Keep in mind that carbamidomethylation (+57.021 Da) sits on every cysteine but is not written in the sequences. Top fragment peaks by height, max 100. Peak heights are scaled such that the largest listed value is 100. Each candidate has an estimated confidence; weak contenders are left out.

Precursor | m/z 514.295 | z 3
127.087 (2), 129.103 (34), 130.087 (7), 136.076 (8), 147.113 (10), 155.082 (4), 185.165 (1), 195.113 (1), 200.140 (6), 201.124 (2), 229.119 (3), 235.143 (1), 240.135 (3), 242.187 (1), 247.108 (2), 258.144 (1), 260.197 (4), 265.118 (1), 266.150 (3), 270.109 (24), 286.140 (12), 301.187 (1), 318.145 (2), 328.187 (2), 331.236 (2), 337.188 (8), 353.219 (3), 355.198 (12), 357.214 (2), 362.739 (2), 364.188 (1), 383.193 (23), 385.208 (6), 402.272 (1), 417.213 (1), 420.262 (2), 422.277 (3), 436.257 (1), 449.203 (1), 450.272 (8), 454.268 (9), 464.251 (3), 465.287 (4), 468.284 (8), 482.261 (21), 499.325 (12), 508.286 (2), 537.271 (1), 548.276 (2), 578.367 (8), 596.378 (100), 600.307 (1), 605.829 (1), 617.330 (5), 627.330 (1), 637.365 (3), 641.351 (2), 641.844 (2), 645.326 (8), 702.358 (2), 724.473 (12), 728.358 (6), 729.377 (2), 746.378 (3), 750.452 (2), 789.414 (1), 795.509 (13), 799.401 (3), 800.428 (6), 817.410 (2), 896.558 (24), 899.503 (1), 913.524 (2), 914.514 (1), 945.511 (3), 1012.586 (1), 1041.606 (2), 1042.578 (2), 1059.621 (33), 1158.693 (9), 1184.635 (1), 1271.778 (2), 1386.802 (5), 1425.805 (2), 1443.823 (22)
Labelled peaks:
mz,ion
147.113,y1 +K
260.197,y2 +L
331.236,y3 +A
402.272,y4 +A
499.325,y5 +P
596.378,y6 +P
724.473,y7 +K
362.739,y7^2
795.509,y8 +A
896.558,y9 +T
1059.621,y10 +Y
1158.693,y11 +V
1271.778,y12 +L
1386.802,y13 +D
1443.823,y14 +G
155.082,b2 +PG
270.109,b3 +D
383.193,b4 +L
482.261,b5 +V
645.326,b6 +Y
746.378,b7 +T
817.410,b8 +A
945.511,b9 +K
605.829,b12^2 +PPA
641.351,b13^2 +A
129.103,y1-H2O
130.087,y1-NH3
242.187,y2-H2O
1041.606,y10-H2O
1425.805,y14-H2O
464.251,b5-H2O
728.358,b7-H2O
799.401,b8-H2O
127.087,a2
355.198,a4
454.268,a5
617.330,a6
789.414,a8
195.113,int. PP
200.140,int. AK
201.124,int. DL-CO
229.119,int. DL
240.135,int. PAA
247.108,int. YT-H2O
265.118,int. YT
266.150,int. PPA
286.140,int. GDL
301.187,int. TAK
328.187,int. DLV
337.188,int. PPAA
353.219,int. PAAL
364.188,int. VYT
385.208,int. GDLV
450.272,int. PPAAL
136.076,imm. Y
Match: PGDLVYTAKPPAALK, probability 99%
Mods: none
Calculated mass: 1539.8661 Da
Bond coverage: 14 of 14
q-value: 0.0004
Protein match: Leucine-rich repeat-containing protein 47-like (LOC113495731, A0A7E5VQ37)

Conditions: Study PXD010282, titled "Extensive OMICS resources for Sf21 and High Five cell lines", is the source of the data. The study's record names Spodoptera frugiperda and Trichoplusia ni. Recorded for this sample: strain: High Five; material: cells; extract: tryptic peptides, high pH reversed-phase prefractionated; method: MaxQuant Andromeda peak list, HCD FTMS. Digestion enzyme: trypsin. Fragment peaks have been charge-reduced to 1+ wherever their charge could be determined.